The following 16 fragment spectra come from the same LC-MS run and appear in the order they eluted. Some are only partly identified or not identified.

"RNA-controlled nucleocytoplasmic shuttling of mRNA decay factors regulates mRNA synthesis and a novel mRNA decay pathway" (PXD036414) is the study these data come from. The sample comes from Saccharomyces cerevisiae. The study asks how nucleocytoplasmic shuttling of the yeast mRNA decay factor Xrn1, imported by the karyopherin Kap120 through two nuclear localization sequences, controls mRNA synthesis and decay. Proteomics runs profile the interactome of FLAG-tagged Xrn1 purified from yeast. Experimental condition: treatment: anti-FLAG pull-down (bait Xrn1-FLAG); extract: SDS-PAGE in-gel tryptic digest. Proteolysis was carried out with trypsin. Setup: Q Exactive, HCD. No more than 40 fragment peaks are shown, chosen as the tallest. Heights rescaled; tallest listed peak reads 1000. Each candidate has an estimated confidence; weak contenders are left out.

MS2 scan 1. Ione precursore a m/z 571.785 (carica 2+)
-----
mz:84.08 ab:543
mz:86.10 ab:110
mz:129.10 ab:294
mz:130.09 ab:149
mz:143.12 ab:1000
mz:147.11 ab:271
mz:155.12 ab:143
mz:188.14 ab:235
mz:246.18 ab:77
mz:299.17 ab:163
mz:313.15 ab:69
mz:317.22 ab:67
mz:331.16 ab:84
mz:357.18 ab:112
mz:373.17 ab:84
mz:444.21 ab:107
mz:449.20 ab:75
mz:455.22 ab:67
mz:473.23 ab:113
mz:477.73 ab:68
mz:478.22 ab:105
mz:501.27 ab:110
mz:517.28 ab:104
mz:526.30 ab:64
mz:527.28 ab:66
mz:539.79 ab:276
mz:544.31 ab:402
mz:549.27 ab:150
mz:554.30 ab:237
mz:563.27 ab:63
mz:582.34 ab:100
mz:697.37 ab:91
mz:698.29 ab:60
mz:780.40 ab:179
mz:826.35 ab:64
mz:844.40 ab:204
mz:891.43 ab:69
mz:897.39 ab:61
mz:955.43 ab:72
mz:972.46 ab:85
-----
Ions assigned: 147.11 y1 +K; 246.18 y2 +V; 317.22 y3 +A; 582.34 y5 +HQ; 697.37 y6 +D; 844.40 y7 +M[Oxidation]; 972.46 y8 +Q; 299.17 b2 +[Carbamidomethyl]-LQ; 698.29 b5 +M[Oxidation]DH; 826.35 b6 +Q; 897.39 b7 +A; 449.20 b7++; 129.10 y1-H2O; 130.09 y1-NH3; 780.40 y7-CH4SO; 955.43 y8-NH3; 477.73 y8-H2O++; 478.22 y8-NH3++; 143.12 a1; 539.79 precursor-CH4SO++; 563.27 precursor-NH3++; 84.08 imm K-NH3; 86.10 imm L/I
Potential peptides:
- [Carbamidomethyl]-LQM[Oxidation]DHQAVK (0.85)
- something unlisted (0.15)
Elemental formula: C47H79N15O16S; Matched intensity: 65%; Bonds covered: 8 of 8; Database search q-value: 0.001; Protein: 5'-3' exoribonuclease 1 (XRN1, P22147); Residues the ladder does not order: none

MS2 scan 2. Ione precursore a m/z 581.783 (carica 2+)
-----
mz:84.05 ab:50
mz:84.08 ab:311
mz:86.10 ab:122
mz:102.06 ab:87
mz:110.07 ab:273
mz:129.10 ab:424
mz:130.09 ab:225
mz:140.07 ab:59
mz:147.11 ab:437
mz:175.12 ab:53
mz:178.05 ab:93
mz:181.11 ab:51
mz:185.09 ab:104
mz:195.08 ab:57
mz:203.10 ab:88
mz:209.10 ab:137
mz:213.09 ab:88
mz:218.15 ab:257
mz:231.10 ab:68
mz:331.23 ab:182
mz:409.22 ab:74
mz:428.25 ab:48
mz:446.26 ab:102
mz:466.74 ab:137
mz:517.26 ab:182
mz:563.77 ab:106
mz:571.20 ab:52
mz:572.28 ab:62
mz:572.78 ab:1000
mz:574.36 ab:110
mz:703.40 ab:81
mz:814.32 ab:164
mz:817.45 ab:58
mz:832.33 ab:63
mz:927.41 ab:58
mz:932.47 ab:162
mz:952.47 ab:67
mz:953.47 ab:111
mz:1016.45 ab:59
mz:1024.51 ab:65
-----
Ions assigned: 147.11 y1 +K; 218.15 y2 +A; 331.23 y3 +I; 446.26 y4 +D; 574.36 y5 +K; 703.40 y6 +E; 817.45 y7 +N; 409.22 y7++; 932.47 y8 +N[Deamidated]; 466.74 y8++; 517.26 y9++ +T; 231.10 b2 +ET; 832.33 b7; 1016.45 b9 +IA; 129.10 y1-H2O; 130.09 y1-NH3; 428.25 y4-H2O; 213.09 b2-H2O; 571.20 b5-H2O; 814.32 b7-H2O; 927.41 b8-H2O; 102.06 a1; 203.10 a2; 572.78 precursor-H2O++; 84.05 imm E-H2O; 84.08 imm K-NH3; 86.10 imm L/I
Potential peptides:
- ETN[Deamidated]NEKDIAK (0.98)
Elemental formula: C47H79N13O21; Matched intensity: 79%; Bonds covered: 9 of 9; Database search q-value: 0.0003; Protein: RNA polymerase-associated protein RTF1 (RTF1, P53064); Residues the ladder does not order: none

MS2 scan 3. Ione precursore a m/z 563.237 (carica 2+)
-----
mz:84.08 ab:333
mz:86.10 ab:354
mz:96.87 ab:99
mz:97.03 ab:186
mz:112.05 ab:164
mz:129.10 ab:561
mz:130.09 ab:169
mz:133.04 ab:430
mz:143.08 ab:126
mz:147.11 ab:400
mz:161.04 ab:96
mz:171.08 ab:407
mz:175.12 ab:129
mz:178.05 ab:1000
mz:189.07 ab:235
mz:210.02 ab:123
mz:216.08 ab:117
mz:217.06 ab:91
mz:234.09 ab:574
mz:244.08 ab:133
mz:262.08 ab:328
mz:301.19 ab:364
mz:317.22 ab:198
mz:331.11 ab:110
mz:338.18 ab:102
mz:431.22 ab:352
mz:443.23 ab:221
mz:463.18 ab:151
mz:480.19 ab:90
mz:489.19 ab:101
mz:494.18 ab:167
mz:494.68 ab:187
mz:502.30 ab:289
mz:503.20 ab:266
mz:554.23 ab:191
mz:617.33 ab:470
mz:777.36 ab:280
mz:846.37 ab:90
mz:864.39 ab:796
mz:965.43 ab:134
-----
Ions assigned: 147.11 y1 +K; 317.22 y3 +GI; 502.30 y5 +GQ; 617.33 y6 +N[Deamidated]; 777.36 y7 +C[Carbamidomethyl]; 864.39 y8 +S; 965.43 y9 +T; 262.08 b2 +C[Carbamidomethyl]T; 129.10 y1-H2O; 130.09 y1-NH3; 846.37 y8-H2O; 244.08 b2-H2O; 331.11 b3-H2O; 133.04 a1; 234.09 a2; 554.23 precursor-H2O++; 84.08 imm K-NH3; 86.10 imm L/I
Potential peptides:
- C[Carbamidomethyl]TSC[Carbamidomethyl]N[Deamidated]GQGIK (0.99)
Elemental formula: C42H72N14O18S2; Matched intensity: 55%; Bonds covered: 7 of 9; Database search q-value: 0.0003; Protein: Mitochondrial protein import protein MAS5 (YDJ1, P25491); Residues the ladder does not order: G6-Q7, G8-I9

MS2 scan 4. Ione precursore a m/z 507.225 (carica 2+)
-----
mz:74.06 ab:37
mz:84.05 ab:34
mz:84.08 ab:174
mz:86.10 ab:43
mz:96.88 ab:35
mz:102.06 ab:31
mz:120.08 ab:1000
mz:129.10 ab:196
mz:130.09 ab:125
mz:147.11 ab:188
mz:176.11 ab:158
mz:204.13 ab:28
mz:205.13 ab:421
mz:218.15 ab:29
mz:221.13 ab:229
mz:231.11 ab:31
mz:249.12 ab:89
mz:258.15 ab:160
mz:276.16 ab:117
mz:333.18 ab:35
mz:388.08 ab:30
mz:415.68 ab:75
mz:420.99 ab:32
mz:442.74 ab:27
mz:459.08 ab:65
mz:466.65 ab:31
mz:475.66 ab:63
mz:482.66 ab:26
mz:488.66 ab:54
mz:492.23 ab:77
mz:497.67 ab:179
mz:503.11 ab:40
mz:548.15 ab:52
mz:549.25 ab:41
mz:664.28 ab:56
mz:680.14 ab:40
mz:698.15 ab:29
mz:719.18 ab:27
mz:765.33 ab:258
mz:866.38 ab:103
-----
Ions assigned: 147.11 y1 +K; 276.16 y2 +E; 492.23 y4 +SE; 664.28 y5 +D[Carbamidomethyl]; 765.33 y6 +T; 866.38 y7 +T; 249.12 b2 +FT; 129.10 y1-H2O; 130.09 y1-NH3; 258.15 y2-H2O; 231.11 b2-H2O; 221.13 a2; 74.06 imm T; 84.05 imm E-H2O; 84.08 imm K-NH3; 102.06 imm E; 120.08 imm F
Potential peptides:
- FTTD[Carbamidomethyl]SEEK (0.45)
- FTTDSE[Carbamidomethyl]EK (0.30)
- something unlisted (0.25)
Localization is not certain.

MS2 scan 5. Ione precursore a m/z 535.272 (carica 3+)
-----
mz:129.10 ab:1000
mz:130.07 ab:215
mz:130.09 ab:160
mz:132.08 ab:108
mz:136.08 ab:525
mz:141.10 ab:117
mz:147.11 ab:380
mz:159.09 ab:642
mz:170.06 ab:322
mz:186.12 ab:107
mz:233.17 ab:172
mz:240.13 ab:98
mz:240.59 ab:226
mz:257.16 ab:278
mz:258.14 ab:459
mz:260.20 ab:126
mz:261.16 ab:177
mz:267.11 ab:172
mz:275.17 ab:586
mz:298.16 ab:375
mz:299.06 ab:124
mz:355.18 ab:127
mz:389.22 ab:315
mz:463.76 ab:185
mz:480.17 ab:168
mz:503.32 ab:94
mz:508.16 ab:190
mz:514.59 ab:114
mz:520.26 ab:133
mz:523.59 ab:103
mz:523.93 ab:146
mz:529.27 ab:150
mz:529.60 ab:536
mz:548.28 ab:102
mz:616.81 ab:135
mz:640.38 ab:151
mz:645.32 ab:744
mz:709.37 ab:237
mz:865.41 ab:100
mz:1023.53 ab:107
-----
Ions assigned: 147.11 y1 +K; 260.20 y2 +L; 503.32 y4 +DK; 640.38 y5 +H; 548.28 y8++ +EYY; 645.32 y9++ +H[Carbamidomethyl]; 709.37 y10++ +K; 129.10 y1-H2O; 130.09 y1-NH3; 298.16 b2-NH3; 529.27 precursor-H2O+++; 529.60 precursor-NH3+++; 136.08 imm Y; 159.09 imm W
Potential peptides:
- WKH[Carbamidomethyl]EYYHDKLK (0.40)
- WK[Carbamidomethyl]HEYYHDKLK (0.25)
- WKHE[Carbamidomethyl]YYHDKLK (0.05)
- something unlisted (0.30)
Localization is not certain.

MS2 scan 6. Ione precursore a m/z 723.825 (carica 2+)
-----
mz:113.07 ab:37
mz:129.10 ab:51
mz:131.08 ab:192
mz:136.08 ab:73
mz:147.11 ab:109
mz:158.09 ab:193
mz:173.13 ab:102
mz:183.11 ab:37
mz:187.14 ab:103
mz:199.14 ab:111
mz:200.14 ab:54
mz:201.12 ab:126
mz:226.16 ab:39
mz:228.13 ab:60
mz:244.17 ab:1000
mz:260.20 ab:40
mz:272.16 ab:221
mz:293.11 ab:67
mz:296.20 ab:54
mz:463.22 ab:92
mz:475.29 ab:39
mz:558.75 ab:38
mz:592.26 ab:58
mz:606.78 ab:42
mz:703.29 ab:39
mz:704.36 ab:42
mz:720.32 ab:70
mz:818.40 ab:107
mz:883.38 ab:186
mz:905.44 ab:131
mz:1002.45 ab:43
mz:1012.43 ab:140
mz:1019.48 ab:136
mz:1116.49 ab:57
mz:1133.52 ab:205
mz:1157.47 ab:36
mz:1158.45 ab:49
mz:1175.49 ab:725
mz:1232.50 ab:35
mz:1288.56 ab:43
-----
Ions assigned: 147.11 y1 +K; 463.22 y4 +SND; 592.26 y5 +E; 720.32 y6 +Q; 883.38 y7 +Y; 1012.43 y8 +E; 1175.49 y9 +Y; 272.16 b2 +[Carbamidomethyl]-TI; 129.10 y1-H2O; 703.29 y6-NH3; 1157.47 y9-H2O; 1158.45 y9-NH3; 131.08 a1; 244.17 a2; 293.11 int. YE; 136.08 imm Y
Potential peptides:
- [Carbamidomethyl]-TIYEYQESNDK (0.40)
- something unlisted (0.60)

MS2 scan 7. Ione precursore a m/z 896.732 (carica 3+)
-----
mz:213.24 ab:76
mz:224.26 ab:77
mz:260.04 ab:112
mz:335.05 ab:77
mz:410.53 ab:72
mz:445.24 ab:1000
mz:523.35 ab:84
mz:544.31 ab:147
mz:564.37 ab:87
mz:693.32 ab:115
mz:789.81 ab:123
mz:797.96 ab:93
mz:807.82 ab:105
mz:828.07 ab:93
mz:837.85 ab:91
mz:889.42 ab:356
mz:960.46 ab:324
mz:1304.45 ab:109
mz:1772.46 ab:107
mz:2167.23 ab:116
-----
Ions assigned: 445.24 y4; 544.31 y5 +V; 889.42 y8 +SEE; 960.46 y9 +A; 807.82 b16++
Potential peptides:
- VSSFNHSSSGM[Oxidation]TSSDSLASEEVPSNK isolated at M+1 (0.60)
- something unlisted (0.40)

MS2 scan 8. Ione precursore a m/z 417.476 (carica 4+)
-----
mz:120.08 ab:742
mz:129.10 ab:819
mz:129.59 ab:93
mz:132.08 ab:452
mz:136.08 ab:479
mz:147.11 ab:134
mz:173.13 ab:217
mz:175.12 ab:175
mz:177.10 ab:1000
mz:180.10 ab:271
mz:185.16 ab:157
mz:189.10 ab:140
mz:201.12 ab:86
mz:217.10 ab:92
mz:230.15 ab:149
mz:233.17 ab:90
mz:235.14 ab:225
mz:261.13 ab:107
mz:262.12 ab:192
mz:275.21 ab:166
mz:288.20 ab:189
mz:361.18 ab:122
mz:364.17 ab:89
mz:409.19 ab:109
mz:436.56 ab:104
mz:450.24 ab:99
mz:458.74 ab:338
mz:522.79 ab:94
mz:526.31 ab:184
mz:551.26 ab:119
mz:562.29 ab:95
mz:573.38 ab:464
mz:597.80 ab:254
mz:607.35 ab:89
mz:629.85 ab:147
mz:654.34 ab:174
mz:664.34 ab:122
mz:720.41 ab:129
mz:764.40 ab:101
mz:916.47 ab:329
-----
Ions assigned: 147.11 y1 +K; 275.21 y2 +K; 916.47 y8; 458.74 y8++; 522.79 y9++ +K; 629.85 y11++ +IT; 262.12 b2 +[Carbamidomethyl]-FG; 409.19 b3 +F; 129.10 y1-H2O; 129.59 y2-NH3++; 177.10 a1; 120.08 imm F
Potential peptides:
- [Carbamidomethyl]-FGFITKPAETQDKK (0.35)
- something unlisted (0.65)

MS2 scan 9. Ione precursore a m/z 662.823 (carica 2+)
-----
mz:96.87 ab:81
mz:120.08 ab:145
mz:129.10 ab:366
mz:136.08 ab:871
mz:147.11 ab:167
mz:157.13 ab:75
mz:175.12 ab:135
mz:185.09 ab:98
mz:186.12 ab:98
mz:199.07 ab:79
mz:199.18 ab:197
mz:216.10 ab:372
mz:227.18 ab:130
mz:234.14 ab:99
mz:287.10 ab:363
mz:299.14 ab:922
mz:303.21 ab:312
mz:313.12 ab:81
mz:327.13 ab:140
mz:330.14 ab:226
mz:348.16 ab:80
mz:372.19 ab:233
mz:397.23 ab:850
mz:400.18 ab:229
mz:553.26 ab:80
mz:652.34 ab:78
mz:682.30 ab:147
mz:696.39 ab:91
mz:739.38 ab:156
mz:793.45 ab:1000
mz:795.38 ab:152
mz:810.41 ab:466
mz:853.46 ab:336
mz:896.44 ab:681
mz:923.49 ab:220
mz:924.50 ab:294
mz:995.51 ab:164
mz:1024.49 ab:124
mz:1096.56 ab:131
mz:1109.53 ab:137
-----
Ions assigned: 147.11 y1 +K; 234.14 y2 +S; 553.26 y4 +D[Carbamidomethyl]F; 682.30 y5 +E; 795.38 y6 +L; 896.44 y7 +T; 995.51 y8 +V; 1109.53 y9 +N; 216.10 b2 +TN; 330.14 b3 +N; 129.10 y1-H2O; 199.07 b2-NH3; 313.12 b3-NH3; 120.08 imm F
Potential peptides:
- TNNVTLED[Carbamidomethyl]FSK (0.70)
- something unlisted (0.30)

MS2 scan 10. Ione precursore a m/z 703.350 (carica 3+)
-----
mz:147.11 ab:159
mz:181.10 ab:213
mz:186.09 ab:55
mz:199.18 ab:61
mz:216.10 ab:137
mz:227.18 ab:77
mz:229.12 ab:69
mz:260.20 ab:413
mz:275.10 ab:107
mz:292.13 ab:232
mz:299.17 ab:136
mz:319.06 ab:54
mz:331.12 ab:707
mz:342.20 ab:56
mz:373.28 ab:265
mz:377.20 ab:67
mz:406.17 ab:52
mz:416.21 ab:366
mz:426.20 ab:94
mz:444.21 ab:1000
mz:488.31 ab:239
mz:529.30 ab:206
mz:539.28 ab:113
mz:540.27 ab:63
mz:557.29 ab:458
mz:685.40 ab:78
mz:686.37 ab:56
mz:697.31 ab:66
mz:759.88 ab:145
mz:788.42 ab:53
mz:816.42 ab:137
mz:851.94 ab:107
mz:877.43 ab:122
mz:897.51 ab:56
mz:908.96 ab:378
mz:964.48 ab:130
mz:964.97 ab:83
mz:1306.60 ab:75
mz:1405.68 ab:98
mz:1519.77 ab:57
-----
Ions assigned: 147.11 y1 +K; 377.20 y3 +TE; 877.43 y7; 1306.60 y10 +EDK[Carbamidomethyl]; 1405.68 y11 +V; 759.88 y12++ +I; 816.42 y13++ +I; 851.94 y14++ +A; 908.96 y15++ +N; 292.13 b2 +YQ; 406.17 b3 +N; 964.48 y16-NH3++; 275.10 b2-NH3; 299.17 int. NAI; 342.20 int. IVE; 426.20 int. K[Carbamidomethyl]EE-H2O; 444.21 int. K[Carbamidomethyl]EE; 557.29 int. K[Carbamidomethyl]EEL
Potential peptides:
- YQNAIIVEDK[Carbamidomethyl]EELETEK (0.40)
- YQNAIIVED[Carbamidomethyl]KEELETEK (0.20)
- YQNAIIVE[Carbamidomethyl]DKEELETEK (0.10)
- something unlisted (0.30)
Localization is not certain.

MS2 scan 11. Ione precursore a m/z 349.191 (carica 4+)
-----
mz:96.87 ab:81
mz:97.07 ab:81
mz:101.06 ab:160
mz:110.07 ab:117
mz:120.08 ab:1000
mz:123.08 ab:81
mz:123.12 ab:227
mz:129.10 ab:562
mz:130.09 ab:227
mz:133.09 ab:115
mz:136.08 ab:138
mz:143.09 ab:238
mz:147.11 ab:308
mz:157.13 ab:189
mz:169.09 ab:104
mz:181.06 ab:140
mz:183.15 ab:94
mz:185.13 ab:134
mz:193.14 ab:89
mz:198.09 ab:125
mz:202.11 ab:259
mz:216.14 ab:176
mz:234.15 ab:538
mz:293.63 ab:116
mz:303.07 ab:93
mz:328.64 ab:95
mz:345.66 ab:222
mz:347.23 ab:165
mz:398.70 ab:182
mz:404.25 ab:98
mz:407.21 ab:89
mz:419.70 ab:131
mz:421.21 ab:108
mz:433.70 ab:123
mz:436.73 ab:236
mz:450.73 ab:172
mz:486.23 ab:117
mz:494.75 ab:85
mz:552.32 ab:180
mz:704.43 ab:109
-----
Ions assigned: 147.11 y1 +K; 234.15 y2 +S; 347.23 y3 +L; 704.43 y6 +PLF; 345.66 b5++; 450.73 b7++ +PL; 129.10 y1-H2O; 130.09 y1-NH3; 216.14 y2-H2O; 110.07 imm H; 120.08 imm F
Potential peptides:
- [Carbamidomethyl]-NMHLHPLFLSK (0.25)
- NMHLH[Carbamidomethyl]PLFLSK (0.20)
- NMH[Carbamidomethyl]LHPLFLSK (0.20)
- something unlisted (0.35)
Localization is not certain.

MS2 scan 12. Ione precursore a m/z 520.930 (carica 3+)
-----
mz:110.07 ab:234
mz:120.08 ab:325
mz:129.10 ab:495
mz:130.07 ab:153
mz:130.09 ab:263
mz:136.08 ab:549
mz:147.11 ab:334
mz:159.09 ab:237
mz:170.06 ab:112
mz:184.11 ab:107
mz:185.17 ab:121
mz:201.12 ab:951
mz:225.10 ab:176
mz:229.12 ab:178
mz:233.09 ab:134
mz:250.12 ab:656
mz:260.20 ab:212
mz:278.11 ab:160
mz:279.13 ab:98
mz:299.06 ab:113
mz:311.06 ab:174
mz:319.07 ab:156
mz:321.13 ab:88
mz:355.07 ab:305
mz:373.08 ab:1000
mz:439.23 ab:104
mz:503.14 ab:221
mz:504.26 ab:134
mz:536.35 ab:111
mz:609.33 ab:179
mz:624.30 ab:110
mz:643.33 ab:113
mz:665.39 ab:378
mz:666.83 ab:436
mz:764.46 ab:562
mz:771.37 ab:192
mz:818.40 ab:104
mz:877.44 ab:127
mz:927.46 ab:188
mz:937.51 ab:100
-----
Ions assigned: 147.11 y1 +K; 260.20 y2 +L; 609.33 y9++; 666.83 y10++ +D; 229.12 b2 +DL; 129.10 y1-H2O; 130.09 y1-NH3; 201.12 a2; 110.07 imm H; 120.08 imm F
Potential peptides:
- DLDMKDH[Carbamidomethyl]LEFLK (0.10)
- DLDMK[Carbamidomethyl]DHLEFLK (0.10)
- DLDMKD[Carbamidomethyl]HLEFLK (0.05)
- DLDM[Carbamidomethyl]KDHLEFLK (0.05)
- something unlisted (0.70)
Localization is not certain.

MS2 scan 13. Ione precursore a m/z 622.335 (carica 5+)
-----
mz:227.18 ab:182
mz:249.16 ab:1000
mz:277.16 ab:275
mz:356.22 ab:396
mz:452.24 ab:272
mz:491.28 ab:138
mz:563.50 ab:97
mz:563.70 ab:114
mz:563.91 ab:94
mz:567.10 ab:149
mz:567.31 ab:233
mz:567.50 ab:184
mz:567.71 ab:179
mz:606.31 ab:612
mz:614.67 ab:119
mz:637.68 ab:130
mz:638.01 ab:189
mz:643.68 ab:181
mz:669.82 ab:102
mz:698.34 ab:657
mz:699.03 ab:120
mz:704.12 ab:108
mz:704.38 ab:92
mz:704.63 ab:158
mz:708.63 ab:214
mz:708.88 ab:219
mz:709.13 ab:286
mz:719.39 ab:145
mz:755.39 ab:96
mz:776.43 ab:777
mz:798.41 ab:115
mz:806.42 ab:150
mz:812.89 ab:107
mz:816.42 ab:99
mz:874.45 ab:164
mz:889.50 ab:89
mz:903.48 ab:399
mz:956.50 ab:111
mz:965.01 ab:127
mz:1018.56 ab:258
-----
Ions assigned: 491.28 y4; 606.31 y5 +N[Deamidated]; 719.39 y6 +I; 806.42 y7 +S; 903.48 y8 +P; 452.24 y8++; 874.45 y24+++; 567.10 y26^5 +PI; 277.16 b2 +YL; 249.16 a2; 567.31 y26^5 isotope; 567.50 y26^5 2nd isotope; 567.71 y26^5 3rd isotope
Potential peptides:
- YLPITQSLNITHLIHSATNSPSIN[Deamidated]DKTK (0.85)
- something unlisted (0.15)
Elemental formula: C137H223N37O45; Matched intensity: 43%; Bonds covered: 7 of 27; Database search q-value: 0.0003; Protein: Enhancer of mRNA-decapping protein 3 (EDC3, P39998); Residues the ladder does not order: Y1-L2, P3-I4, T5-S20, D25-K28

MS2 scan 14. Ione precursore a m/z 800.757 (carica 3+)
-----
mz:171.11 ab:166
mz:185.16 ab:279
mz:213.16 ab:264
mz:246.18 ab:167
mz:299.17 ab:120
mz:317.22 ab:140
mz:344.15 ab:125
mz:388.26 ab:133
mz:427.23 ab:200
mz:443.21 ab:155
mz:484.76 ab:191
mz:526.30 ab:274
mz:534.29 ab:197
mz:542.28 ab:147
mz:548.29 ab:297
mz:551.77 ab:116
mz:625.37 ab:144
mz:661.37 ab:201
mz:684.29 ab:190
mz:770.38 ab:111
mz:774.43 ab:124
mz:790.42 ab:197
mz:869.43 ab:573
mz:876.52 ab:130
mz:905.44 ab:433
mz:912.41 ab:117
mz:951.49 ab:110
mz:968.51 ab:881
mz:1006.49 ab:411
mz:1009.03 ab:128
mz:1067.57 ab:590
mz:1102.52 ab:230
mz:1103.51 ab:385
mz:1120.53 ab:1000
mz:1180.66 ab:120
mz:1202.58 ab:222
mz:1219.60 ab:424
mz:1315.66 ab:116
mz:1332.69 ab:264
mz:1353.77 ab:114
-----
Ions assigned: 246.18 y2 +VK; 317.22 y3 +A; 388.26 y4 +A; 548.29 y5 +C[Carbamidomethyl]; 661.37 y6 +I; 790.42 y7 +E; 905.44 y8 +D; 1006.49 y9 +T; 1120.53 y10 +N; 1219.60 y11 +V; 1332.69 y12 +L; 171.11 b2 +VA; 299.17 b3 +Q; 427.23 b4 +Q; 526.30 b5 +V; 625.37 b6 +V; 869.43 b8 +DE; 968.51 b9 +V; 1067.57 b10 +V; 1180.66 b11 +L; 1102.52 y10-H2O; 1103.51 y10-NH3; 551.77 y10-H2O++; 1202.58 y11-NH3; 1315.66 y12-NH3; 185.16 int. VL-CO; 213.16 int. VL; 344.15 int. VDE; 443.21 int. VVDE
Potential peptides:
- VAQQVVDEVVLVNTDEIC[Carbamidomethyl]AAVK isolated at M+1 (0.99)
Elemental formula: C103H175N27O36S; Matched intensity: 85%; Bonds covered: 18 of 21; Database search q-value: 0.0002; Protein: Threonine dehydratase, mitochondrial (ILV1, P00927); Residues the ladder does not order: V1-A2, D7-E8, V21-K22

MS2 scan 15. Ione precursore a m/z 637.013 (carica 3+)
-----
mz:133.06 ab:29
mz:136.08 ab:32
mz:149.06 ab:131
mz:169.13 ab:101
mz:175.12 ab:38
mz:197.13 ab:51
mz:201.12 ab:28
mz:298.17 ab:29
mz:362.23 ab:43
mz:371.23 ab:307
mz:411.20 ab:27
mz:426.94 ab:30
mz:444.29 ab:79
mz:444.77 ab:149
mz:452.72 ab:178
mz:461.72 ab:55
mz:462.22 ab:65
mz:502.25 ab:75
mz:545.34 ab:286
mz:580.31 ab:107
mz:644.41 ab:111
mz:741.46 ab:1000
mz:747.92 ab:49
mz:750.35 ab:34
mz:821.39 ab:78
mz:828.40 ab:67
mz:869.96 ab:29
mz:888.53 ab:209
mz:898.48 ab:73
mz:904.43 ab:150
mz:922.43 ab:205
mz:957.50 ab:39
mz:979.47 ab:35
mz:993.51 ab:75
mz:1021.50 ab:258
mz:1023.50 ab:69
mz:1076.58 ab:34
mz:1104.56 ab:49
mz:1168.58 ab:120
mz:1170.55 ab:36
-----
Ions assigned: 175.12 y1 +R; 444.29 y4 +GLV; 545.34 y5 +T; 644.41 y6 +V; 741.46 y7 +P; 371.23 y7++; 888.53 y8 +F; 444.77 y8++; 747.92 y14++; 869.96 y16++ +PM[Oxidation]; 580.31 y16+++; 898.48 y17++ +G; 750.35 b7; 821.39 b8 +A; 922.43 b9 +T; 1021.50 b10 +V; 1168.58 b11 +F; 362.23 y7-H2O++; 904.43 b9-H2O; 957.50 b10-CH4SO; 993.51 a10; 169.13 int. PV-CO; 197.13 int. PV; 201.12 int. TV; 298.17 int. PVT
Potential peptides:
- IGPM[Oxidation]EAIATVFPVTGLVR and a sodium ion in place of a proton (+21.982 Da), position not fixed by the fragments (0.90)
Protein: 5'-3' exoribonuclease 1 (XRN1, P22147)

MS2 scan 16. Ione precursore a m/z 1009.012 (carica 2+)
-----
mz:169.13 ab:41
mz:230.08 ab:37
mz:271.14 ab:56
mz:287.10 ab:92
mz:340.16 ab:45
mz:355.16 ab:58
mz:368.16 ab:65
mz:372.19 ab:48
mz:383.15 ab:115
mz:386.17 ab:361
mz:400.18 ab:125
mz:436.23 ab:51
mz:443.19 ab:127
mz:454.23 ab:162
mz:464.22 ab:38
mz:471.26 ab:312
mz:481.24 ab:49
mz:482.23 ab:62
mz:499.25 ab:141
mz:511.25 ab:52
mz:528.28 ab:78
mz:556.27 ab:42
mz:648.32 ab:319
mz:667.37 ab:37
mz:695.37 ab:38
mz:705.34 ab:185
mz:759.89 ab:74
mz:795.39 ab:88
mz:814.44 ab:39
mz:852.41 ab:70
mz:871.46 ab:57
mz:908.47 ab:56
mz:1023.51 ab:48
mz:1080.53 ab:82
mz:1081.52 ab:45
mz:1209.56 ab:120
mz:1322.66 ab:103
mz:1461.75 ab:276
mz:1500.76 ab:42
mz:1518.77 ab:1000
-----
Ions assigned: 648.32 y6; 795.39 y7 +F; 908.47 y8 +L; 1209.56 y10 +ED[Carbamidomethyl]; 1518.77 y13 +PVL; 759.89 y13++; 271.14 b3 +VGN; 386.17 b4 +D; 499.25 b5 +I; 695.37 b7 +PV; 1500.76 y13-H2O; 368.16 b4-H2O; 481.24 b5-H2O; 482.23 b5-NH3; 471.26 a5; 230.08 int. ND; 287.10 int. GND; 400.18 int. GNDI
Potential peptides:
- VGNDIPVLED[Carbamidomethyl]LFPDTSTK (0.35)
- VGNDIPVLE[Carbamidomethyl]DLFPDTSTK (0.35)
- something unlisted (0.30)
Localization is not certain.